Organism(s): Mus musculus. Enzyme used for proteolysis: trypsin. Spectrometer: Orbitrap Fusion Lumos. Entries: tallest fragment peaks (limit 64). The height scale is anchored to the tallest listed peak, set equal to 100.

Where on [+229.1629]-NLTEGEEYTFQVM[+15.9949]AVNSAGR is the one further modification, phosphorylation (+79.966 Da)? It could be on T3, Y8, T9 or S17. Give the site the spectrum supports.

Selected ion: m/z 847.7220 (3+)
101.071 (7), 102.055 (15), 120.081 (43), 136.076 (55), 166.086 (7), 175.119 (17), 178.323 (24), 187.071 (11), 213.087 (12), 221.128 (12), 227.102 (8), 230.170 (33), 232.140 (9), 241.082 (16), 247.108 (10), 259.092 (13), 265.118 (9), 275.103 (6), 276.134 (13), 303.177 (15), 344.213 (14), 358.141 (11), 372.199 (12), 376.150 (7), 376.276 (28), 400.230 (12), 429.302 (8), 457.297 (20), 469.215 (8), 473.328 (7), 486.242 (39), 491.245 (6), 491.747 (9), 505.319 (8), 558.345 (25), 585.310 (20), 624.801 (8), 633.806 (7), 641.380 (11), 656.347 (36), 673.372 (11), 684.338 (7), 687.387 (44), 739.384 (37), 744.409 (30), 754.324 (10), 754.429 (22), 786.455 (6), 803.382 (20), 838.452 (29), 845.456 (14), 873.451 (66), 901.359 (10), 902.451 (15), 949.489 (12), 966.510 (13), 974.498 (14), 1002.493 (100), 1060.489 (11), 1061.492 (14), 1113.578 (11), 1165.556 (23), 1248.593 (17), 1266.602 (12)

Localization to S17 is in line with y(7) at 754.324, y(8) at 901.359 and b(9) at 1266.602; localization to T9 is not. Localization to S17 is in line with y(7) at 754.324, b(8) at 1165.556 and b(9) at 1266.602; localization to Y8 is not. S17 accounts for b(4) at 687.387, b(6) at 873.451 and b(7) at 1002.493, which T3 cannot do. Site: S17. Peptide: [+229.1629]-NLTEGEEYTFQVM[+15.9949]AVNS[+79.9663]AGR.

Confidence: 99%
Peaks accounted for: 175.119 is y(1), 232.140 is y(2), 303.177 is y(3), 754.324 is y(7), 901.359 is y(8), 344.213 is b(1), 457.297 is b(2), 558.345 is b(3), 687.387 is b(4), 744.409 is b(5), 873.451 is b(6), 1002.493 is b(7), 1165.556 is b(8), 1266.602 is b(9), 372.199 is y(4)-H3PO4, 486.242 is y(5)-H3PO4, 585.310 is y(6)-H3PO4, 656.347 is y(7)-H3PO4, 803.382 is y(8)-H3PO4, 902.451 is y(9)-H3PO4, 1248.593 is b(9)-H2O, 429.302 is a(2), 845.456 is a(6), 974.498 is a(7), 187.071 is int(EG), 241.082 is int(EE-H2O), 247.108 is int(YT-H2O), 259.092 is int(EE), 265.118 is int(YT), 276.134 is int(FQ), 101.071 is imm. Q, 102.055 is imm. E, 120.081 is imm. F, 136.076 is imm. Y, 230.170 is cleaved tag